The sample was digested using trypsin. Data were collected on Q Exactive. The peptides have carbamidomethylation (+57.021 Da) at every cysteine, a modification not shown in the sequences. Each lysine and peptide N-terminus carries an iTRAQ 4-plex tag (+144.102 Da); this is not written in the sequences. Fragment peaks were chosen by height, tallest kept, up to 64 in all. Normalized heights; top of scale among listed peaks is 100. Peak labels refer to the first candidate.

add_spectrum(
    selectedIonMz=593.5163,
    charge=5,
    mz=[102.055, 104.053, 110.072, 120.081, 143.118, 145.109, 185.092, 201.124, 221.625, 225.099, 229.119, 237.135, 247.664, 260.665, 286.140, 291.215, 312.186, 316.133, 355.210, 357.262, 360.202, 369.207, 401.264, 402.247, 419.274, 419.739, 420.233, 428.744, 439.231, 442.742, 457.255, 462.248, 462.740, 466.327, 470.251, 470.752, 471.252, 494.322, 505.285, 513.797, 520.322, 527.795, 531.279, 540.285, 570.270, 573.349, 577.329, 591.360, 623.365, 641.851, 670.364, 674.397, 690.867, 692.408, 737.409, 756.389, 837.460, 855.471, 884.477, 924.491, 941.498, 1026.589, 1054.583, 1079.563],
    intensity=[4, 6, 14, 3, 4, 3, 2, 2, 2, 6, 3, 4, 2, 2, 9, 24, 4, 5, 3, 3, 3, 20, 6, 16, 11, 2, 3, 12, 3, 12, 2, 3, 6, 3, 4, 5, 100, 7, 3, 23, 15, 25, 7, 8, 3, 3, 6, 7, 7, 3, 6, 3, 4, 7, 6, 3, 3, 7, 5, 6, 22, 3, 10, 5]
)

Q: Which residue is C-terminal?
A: Lysine [K].

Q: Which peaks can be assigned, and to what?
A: 102.055 imm. E, 104.053 imm. M, 110.072 imm. H, 120.081 imm. F, 145.109 whole tag, 201.124 TV internal, 225.099 HS internal, 229.119 VE internal, 237.135 VH internal, 247.664 b3++, 260.665 y3++, 286.140 VEG internal, 291.215 y1, 312.186 b4++, 357.262 b2, 360.202 b5-H2O++, 369.207 b5++, 401.264 y2-H2O, 402.247 y2-NH3, 419.274 y2, 439.231 TTVH internal, 442.742 b6++, 462.248 b7-H2O++, 462.740 b7-NH3++, 466.327 a3, 471.252 b7++, 494.322 b3, 520.322 y3, 527.795 b8++, 531.279 y8-H2O++, 540.285 y8++, 573.349 y4-H2O, 577.329 b9++, 591.360 y4, 623.365 b4, 641.851 b10++, 670.364 b11++, 674.397 y5-H2O, 690.867 y11++, 692.408 y5, 737.409 b5, 756.389 y12++, 837.460 y6-H2O, 855.471 y6, 884.477 b6, 924.491 y7-H2O, 941.498 b7, 1026.589 a8, 1054.583 b8, 1079.563 y8

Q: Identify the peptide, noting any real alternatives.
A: VIHENFGIVEGLMTTVHSYTATQK (0.99)